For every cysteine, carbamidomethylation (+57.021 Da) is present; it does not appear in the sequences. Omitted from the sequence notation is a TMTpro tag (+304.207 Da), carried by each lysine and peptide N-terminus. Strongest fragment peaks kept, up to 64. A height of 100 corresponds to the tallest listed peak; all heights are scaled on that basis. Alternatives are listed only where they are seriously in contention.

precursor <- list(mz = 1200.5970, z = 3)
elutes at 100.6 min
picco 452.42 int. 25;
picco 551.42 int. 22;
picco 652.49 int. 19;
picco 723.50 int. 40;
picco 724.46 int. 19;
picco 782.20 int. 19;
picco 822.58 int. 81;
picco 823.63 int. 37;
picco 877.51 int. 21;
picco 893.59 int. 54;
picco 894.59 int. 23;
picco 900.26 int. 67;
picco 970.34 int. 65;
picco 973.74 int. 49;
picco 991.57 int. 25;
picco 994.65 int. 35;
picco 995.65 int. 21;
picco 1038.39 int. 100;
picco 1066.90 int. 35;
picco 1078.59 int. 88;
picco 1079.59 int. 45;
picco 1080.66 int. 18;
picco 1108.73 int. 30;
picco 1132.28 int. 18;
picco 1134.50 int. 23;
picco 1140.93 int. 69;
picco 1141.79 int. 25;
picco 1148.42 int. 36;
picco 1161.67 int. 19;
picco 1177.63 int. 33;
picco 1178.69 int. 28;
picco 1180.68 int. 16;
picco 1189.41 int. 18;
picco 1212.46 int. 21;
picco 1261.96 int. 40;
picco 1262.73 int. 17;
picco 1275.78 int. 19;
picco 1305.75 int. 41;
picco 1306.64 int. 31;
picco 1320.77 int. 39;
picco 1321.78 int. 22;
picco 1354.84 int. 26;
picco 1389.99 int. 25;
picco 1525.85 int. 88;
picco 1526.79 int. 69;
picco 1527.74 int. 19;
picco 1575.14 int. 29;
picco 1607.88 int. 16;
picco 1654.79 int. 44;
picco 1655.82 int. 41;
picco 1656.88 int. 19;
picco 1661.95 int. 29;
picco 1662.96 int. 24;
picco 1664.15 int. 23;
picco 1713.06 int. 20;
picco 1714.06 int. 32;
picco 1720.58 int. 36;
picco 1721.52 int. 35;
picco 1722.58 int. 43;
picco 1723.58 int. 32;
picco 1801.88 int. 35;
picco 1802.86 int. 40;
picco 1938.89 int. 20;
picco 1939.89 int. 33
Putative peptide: FVTAVATGGPDNQVHFEGYQVSNQCMALVR
Probability correct: 99%
Molecular formula: C151[13C]7H244N42[15N]2O48S2
Monoisotopic mass: 3598.7622 Da
Share of listed intensity explained: 77%
Matched peaks:
877.51: y7
991.57: y8
1078.59: y9
1177.63: y10
1305.75: y11
1525.85: y13
1654.79: y14
1801.88: y15
1938.89: y16
970.34: y16++
1140.93: y19++
1389.99: y25++
1575.14: y29++
452.42: b1
551.42: b2
652.49: b3
723.50: b4
822.58: b5
893.59: b6
994.65: b7
1108.73: b9
1320.77: b11
782.20: b13++
1661.95: b14
900.26: b15++
973.74: b16++
1038.39: b17++
1066.90: b18++
1148.42: b19++
1212.46: b20++
1261.96: b21++
724.46: b4 isotope
823.63: b5 isotope
894.59: b6 isotope
995.65: b7 isotope
1079.59: y9 isotope
1178.69: y10 isotope
1306.64: y11 isotope
1321.78: b11 isotope
1526.79: y13 isotope
1655.82: y14 isotope
1662.96: b14 isotope
1802.86: y15 isotope

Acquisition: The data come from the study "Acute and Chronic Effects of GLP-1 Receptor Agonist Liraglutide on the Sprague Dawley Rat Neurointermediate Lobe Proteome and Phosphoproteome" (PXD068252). Material from Rattus norvegicus was analysed. Digest: trypsin. The peptide ions were fragmented by CID; the mass spectrometer was Orbitrap Fusion Lumos. Expect fragment mass errors of up to 0.5 m/z.